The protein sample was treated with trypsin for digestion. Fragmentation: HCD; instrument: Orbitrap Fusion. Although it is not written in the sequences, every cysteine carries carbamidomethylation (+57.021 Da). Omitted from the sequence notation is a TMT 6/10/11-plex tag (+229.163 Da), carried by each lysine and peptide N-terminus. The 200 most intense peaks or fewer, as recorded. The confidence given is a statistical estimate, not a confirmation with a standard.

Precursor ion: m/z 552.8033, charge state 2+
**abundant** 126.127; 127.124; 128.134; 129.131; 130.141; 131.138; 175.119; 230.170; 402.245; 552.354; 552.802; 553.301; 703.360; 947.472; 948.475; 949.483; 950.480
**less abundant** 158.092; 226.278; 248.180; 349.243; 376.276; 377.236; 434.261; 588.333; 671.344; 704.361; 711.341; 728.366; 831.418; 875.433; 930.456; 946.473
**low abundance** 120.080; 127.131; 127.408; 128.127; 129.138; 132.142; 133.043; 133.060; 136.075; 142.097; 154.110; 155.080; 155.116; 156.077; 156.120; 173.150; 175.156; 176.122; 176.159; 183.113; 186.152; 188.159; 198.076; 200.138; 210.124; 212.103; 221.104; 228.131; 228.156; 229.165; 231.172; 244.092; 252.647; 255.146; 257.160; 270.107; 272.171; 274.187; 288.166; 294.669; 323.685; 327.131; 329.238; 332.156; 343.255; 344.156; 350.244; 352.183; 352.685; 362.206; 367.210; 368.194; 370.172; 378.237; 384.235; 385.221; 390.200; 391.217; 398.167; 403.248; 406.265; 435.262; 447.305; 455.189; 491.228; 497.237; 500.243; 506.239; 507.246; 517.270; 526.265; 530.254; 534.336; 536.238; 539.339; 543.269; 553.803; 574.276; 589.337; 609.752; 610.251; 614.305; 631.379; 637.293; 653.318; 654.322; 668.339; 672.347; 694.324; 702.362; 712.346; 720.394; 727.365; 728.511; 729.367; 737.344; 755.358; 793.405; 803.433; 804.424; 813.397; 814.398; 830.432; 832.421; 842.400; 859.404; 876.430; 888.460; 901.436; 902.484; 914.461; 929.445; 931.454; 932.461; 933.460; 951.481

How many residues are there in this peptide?
Number of residues: 8.

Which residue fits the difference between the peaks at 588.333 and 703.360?
Delta = 115.027; match: aspartate (D) (residue mass 115.027).

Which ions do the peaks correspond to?
120.080 (Imm-F) | 126.127 (tag reporter) | 127.124 (tag reporter) | 127.131 (tag reporter) | 128.127 (tag reporter) | 128.134 (tag reporter) | 129.131 (tag reporter) | 129.138 (tag reporter) | 130.141 (tag reporter) | 131.138 (tag reporter) | 132.142 (tag reporter iso1) | 155.080 (internal GP) | 158.092 (y1-NH3) | 175.119 (y1) | 176.122 (y1 iso1) | 212.103 (internal GPG) | 230.170 (intact tag) | 231.172 (intact tag iso1) | 244.092 (internal DQ) | 257.160 (y2-NH3) | 270.107 (internal PGD) | 274.187 (y2) | 327.131 (internal GPGD) | 349.243 (a1) | 350.244 (a1 iso1) | 377.236 (b1) | 378.237 (b1 iso1) | 384.235 (y3-H2O) | 385.221 (y3-NH3) | 398.167 (internal PGDQ) | 402.245 (y3) | 403.248 (y3 iso1) | 406.265 (a2) | 434.261 (b2) | 435.262 (b2 iso1) | 497.237 (internal PGDQV) | 500.243 (y4-NH3) | 517.270 (y4) | 552.802 (prec++) | 553.301 (prec++ iso1) | 553.803 (prec++ iso2) | 588.333 (b4) | 589.337 (b4 iso1) | 654.322 (y6-NH3) | 671.344 (y6) | 672.347 (y6 iso1) | 703.360 (b5) | 704.361 (b5 iso1) | 711.341 (y7-NH3) | 712.346 (y7-NH3 iso1) | 728.366 (y7) | 729.367 (y7 iso1) | 814.398 (b6-NH3) | 831.418 (b6) | 832.421 (b6 iso1)

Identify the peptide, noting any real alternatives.
FGPGDQVR (near certain, 99%)

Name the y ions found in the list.
y1, y2, y3, y4, y6 and y7.